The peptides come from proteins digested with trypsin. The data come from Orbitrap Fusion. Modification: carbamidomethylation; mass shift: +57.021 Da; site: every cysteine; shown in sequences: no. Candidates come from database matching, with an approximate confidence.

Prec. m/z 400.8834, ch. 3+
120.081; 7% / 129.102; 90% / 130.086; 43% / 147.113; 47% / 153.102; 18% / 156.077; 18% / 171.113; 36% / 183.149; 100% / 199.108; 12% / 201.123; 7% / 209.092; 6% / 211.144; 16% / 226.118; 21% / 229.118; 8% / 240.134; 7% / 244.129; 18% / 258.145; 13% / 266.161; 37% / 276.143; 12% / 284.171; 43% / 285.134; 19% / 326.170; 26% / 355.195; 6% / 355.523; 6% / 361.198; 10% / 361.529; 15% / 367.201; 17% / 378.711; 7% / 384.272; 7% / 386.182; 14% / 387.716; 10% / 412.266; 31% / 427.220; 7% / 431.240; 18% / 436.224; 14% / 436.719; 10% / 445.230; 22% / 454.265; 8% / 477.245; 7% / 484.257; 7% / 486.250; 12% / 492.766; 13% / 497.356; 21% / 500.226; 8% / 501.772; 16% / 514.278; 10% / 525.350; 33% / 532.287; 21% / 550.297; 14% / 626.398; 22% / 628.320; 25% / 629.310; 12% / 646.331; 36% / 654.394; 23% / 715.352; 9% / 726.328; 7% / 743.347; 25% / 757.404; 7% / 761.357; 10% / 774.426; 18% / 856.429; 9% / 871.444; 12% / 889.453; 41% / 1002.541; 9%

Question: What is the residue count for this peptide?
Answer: 10 residues long.

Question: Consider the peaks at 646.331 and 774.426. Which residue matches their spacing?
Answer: The peaks are 128.095 apart, matching lysine (K) with residue mass 128.095.

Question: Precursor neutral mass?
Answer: That works out to 1199.628 Da: (m/z − 1.00728) × 3.

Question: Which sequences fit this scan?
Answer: TPIDKNTFHK, probability 99%

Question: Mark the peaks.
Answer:
ion	m/z
y1	147.113
y2	284.171
y3	431.240
y4	532.287
y5	646.331
y6	774.426
y6(2+)	387.716
y7	889.453
y7(2+)	445.230
y8	1002.541
y8(2+)	501.772
y9(2+)	550.297
y9(3+)	367.201
b2	199.108
b4	427.220
y1-H2O	129.102
y1-NH3	130.086
y2-H2O	266.161
y4-H2O	514.278
y5-H2O	628.320
y5-NH3	629.310
y6-NH3	757.404
y6-H2O(2+)	378.711
y7-H2O	871.444
y7-H2O(2+)	436.224
y7-NH3(2+)	436.719
y8-H2O(2+)	492.766
a2	171.113
int(PI-CO)	183.149
int(ID-CO)	201.123
int(PI)	211.144
int(ID)	229.118
int(DK)	244.129
int(FH)	285.134
int(PID)	326.170
int(TFH)	386.182
int(PIDK)	454.265
int(NTFH)	500.226
F immonium	120.081